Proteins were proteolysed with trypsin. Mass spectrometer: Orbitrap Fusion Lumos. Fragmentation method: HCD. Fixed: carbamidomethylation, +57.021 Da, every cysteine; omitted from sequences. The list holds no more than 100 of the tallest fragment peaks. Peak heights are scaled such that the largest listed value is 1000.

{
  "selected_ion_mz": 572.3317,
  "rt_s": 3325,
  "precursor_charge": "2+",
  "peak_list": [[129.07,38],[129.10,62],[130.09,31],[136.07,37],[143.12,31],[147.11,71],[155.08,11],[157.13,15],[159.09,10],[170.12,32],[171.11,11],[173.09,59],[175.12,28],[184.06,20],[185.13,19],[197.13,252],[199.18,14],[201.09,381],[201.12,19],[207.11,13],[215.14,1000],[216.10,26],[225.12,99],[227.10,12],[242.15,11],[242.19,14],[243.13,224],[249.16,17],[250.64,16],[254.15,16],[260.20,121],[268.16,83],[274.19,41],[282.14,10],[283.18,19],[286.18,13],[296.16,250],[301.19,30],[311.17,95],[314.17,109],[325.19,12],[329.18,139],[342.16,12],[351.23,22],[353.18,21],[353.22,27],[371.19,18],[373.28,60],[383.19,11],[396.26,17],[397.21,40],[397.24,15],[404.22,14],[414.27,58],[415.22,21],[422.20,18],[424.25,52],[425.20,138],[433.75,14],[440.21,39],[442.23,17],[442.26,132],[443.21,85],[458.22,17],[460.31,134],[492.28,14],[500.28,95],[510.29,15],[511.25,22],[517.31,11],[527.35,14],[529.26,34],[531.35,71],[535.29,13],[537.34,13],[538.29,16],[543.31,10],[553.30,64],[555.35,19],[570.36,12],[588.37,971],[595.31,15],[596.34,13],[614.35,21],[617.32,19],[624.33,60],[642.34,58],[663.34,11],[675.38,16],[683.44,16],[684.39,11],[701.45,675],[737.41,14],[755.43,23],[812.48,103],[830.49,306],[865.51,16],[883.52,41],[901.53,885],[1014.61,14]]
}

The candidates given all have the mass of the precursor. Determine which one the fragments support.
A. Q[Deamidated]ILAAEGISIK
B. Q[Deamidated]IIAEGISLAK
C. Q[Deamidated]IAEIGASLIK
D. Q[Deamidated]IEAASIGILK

(C)

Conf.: very high
Assigned peaks:
- 215.14: a2
- 588.37: y6
- 901.53: y9
- 701.45: y7
- 201.09: internal AE
- 830.49: y8
- 296.16: b3-H2O
- 243.13: b2
- 329.18: internal IGAS
- 425.20: b4-H2O
- 460.31: y4
- 442.26: y9-H2O^2+
- 260.20: y2
- 314.17: b3
- 812.48: y8-H2O
- 225.12: b2-H2O
- 443.21: b4
- 531.35: y5
- 147.11: y1
- 129.10: y1-H2O
- 373.28: y3
- 173.09: internal AE-CO
- 883.52: y9-H2O
- 129.07: internal GA
- 143.12: internal IG-CO
- 130.09: y1-NH3
- 216.10: internal GAS
- 351.23: y7^2+
- 415.22: a4
- 201.12: internal SL
- 185.13: internal IA
- 371.19: internal AEIG
- 683.44: y7-H2O
- 538.29: b5-H2O
- 595.31: b6-H2O
- 157.13: internal IA-CO
- 242.19: y2-H2O
- 1014.61: y10
- 286.18: a3
- 570.36: y6-H2O
- 242.15: internal IGA
- 171.11: internal IG